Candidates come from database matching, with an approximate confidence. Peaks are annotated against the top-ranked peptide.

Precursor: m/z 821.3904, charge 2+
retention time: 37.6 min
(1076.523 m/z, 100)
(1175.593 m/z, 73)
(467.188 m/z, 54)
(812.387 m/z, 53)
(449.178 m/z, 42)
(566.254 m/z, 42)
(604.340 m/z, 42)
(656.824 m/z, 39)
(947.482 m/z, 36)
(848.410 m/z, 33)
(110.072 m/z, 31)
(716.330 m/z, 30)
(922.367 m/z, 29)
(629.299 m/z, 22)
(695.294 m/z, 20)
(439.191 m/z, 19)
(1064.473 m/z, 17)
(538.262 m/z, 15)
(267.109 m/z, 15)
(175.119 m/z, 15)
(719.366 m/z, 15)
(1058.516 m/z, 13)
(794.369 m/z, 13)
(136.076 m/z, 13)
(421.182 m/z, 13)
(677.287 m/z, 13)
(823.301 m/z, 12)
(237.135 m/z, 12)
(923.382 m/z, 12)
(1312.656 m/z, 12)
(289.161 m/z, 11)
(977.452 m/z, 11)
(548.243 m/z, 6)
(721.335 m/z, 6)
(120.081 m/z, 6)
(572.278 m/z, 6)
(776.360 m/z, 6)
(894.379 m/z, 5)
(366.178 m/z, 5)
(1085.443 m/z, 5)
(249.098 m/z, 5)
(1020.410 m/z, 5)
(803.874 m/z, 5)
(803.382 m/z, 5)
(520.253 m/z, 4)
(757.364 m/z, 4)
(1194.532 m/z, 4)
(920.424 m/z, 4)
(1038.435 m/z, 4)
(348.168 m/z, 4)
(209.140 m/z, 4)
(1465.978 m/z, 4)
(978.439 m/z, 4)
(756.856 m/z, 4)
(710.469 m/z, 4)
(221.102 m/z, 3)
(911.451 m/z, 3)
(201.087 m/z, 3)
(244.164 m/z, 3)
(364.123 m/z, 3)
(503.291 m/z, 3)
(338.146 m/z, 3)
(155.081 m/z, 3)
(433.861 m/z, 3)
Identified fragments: 110.07 = immonium H, 175.12 = y1, 201.09 = b2, 209.14 = int HV-CO, 237.14 = int HV, 249.10 = int EH-H2O, 267.11 = int EH, 289.16 = y2, 338.15 = int AEH, 348.17 = int EHV-H2O, 366.18 = int EHV, 439.19 = a4, 449.18 = b4-H2O, 467.19 = b4, 503.29 = y4, 538.26 = a5, 548.24 = b5-H2O, 566.25 = b5, 604.34 = y5, 656.82 = y11++, 677.29 = b6-H2O, 695.29 = b6, 719.37 = y6, 721.34 = y12++, 756.86 = y13++, 757.36 = y13++ iso1, 776.36 = b7-H2O, 794.37 = b7, 812.39 = precursor-H2O++, 848.41 = y7, 947.48 = y8, 1020.41 = b9-H2O, 1038.44 = b9, 1058.52 = y9-H2O, 1076.52 = y9, 1175.59 = y10, 1312.66 = y11
Assignment: EAEHVEVEDTTLNR
Probability correct: 99%
Modifications: none
Chemical formula: C67H108N20O28
Share of listed intensity explained: 77%
Backbone bonds with an ion: 12 of 13
From protein: BolA-like protein 2 (BOLA2, Q9H3K6)
Organism: Homo sapiens
Stretches of unproven order: T11-L12

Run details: Sample species: Homo sapiens. Fragmentation used: HCD.